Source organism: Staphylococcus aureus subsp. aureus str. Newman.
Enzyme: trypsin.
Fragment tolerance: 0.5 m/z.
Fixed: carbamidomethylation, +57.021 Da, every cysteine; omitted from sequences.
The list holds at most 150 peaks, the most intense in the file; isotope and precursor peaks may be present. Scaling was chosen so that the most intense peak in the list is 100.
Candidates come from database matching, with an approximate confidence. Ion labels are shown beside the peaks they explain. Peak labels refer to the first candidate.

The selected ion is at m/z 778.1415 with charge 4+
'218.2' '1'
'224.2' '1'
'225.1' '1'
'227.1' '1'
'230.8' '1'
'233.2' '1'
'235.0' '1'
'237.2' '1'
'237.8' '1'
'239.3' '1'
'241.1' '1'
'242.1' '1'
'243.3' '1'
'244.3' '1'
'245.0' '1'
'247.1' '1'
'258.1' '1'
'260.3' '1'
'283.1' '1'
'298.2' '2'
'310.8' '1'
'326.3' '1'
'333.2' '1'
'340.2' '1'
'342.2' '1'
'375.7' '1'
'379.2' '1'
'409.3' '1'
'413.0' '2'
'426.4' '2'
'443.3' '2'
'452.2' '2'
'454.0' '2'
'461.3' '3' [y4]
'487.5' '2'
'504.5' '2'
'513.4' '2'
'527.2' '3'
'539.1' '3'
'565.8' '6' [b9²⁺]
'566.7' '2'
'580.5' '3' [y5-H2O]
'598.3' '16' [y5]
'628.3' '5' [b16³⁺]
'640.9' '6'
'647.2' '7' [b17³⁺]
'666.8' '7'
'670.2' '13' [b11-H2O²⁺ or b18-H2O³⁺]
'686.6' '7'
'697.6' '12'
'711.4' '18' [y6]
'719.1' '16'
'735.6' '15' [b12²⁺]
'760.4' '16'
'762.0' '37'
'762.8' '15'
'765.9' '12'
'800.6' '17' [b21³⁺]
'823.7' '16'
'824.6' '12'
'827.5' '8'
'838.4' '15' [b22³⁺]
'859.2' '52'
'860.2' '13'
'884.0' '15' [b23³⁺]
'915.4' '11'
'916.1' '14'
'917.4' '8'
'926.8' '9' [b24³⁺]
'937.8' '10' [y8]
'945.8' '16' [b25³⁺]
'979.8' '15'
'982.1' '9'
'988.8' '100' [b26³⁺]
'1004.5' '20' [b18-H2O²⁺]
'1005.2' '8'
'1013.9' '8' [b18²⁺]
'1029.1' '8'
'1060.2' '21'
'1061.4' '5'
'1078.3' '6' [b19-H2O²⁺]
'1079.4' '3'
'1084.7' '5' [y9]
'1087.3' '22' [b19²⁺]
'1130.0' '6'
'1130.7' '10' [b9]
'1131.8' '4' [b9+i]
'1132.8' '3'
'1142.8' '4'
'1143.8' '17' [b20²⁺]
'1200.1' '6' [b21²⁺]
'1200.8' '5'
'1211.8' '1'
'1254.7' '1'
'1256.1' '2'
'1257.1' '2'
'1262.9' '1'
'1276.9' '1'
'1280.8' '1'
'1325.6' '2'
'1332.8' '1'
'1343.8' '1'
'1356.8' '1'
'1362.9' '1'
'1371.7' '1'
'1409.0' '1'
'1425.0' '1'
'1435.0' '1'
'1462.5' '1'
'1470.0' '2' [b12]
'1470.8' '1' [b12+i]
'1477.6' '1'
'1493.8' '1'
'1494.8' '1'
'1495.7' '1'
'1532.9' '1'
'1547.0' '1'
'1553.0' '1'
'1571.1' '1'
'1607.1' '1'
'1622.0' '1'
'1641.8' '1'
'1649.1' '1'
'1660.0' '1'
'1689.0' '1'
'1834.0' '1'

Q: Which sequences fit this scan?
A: LEHQDR(+10)IDIPELPEDAGSFLIIHQGEQ (confidence 99%)

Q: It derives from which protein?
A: RNA binding protein involved in ribosome maturation (rapA, A0A7I0YLW8), residues 52 to 78; number of other genes with the same peptide: 1.

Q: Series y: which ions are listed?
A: y4, y5, y6, y8 and y9.

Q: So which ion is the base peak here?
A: At m/z 988.8: b26³⁺, corresponding to the first 26 residues (LEHQDRIDIPELPEDAGSFLIIHQGE), charge 3+.